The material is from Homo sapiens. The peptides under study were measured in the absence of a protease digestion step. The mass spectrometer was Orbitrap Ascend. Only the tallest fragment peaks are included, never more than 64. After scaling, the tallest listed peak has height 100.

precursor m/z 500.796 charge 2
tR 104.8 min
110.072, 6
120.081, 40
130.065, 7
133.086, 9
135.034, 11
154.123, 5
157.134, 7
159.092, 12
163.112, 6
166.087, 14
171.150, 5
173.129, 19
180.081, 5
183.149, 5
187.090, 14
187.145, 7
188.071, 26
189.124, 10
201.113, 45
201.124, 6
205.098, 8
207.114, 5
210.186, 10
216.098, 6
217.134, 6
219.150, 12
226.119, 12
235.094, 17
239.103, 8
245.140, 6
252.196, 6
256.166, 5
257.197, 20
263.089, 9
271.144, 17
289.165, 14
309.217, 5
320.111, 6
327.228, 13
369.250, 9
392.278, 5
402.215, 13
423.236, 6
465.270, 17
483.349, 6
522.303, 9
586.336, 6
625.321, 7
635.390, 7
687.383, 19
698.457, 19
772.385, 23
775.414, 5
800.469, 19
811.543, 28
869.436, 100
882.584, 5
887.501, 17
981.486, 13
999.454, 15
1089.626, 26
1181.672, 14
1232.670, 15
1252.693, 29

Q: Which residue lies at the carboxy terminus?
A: It is phenylalanine (F).

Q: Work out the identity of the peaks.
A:
- 166.09: y1+ +F
- 402.22: y3+ +HV
- 586.34: y5+ +AI
- 687.38: y6+ +T
- 800.47: y7+ +L
- 887.50: y8+ +S
- 201.12: b2+ +LS
- 173.13: a2+
- 110.07: H immonium
- 120.08: F immonium

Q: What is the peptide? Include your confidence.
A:
  LSLTAIHVF (prob. 99%)

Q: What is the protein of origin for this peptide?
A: Protein phosphatase 1 regulatory subunit 3C (PPP1R3C, Q9UQK1), residues 93 to 101.